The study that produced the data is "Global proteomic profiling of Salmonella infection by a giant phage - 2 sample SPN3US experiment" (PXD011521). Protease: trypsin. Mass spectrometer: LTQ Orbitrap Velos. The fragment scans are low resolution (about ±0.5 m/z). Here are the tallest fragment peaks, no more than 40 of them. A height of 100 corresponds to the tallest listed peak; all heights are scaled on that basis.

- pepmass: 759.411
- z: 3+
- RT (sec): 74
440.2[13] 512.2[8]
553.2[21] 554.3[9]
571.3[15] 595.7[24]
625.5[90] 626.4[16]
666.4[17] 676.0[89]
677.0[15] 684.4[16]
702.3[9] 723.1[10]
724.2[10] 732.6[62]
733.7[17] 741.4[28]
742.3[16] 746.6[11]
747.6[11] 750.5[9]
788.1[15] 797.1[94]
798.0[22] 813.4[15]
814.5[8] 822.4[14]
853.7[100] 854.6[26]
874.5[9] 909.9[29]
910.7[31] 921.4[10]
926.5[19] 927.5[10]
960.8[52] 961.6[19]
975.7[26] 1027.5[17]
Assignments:
440.2 y4
625.5 y11^2
676.0 y12^2 +T
732.6 y13^2 +L
797.1 y14^2 +E
853.7 y15^2 +L
960.8 y17^2 +TL
702.3 y19^3 +AL
571.3 b6
684.4 b7 +L
813.4 b8 +E
926.5 b9 +L
1027.5 b10 +T
553.2 b6-H2O
666.4 b7-H2O
909.9 y16^2 or b17-H2O^2
554.3 b6-H2O 13C
814.5 b8 13C
927.5 b9 13C
Best hit: GDALTLLELTPAQHFTKPPAR [high]
Calculated monoisotopic mass: 2275.2325 Da | Matched intensity: 66% | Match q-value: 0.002 | Measured neutral mass: 2275.211 Da